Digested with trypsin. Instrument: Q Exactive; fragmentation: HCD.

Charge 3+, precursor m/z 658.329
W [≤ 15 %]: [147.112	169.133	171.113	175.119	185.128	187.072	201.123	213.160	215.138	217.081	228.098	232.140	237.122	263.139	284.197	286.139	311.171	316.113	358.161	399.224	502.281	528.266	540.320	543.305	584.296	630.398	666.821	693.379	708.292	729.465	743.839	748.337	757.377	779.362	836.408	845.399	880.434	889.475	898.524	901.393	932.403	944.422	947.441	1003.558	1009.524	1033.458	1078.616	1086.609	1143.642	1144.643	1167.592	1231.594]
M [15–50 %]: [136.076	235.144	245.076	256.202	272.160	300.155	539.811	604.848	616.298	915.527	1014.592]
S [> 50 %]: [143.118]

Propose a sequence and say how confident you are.
[Carbamidomethyl]-LLDEITPDYVHVM[Oxidation]AAGR, highly likely

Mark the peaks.
Imm-Y at 136.076 | a1 at 143.118 | b1 at 171.113 | y1 at 175.119 | y2 at 232.140 | a2 at 256.202 | b2 at 284.197 | int. LDE at 358.161 | b3 at 399.224 | b4 at 528.266 | y11-64^2+ at 584.296 | y11^2+ at 616.298 | y12^2+ at 666.821 | y7-64 at 693.379 | y7 at 757.377 | y15^2+ at 845.399 | y11-64 at 1167.592 | y11 at 1231.594

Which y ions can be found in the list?
y1, y2, y7, y11, y12 and y15.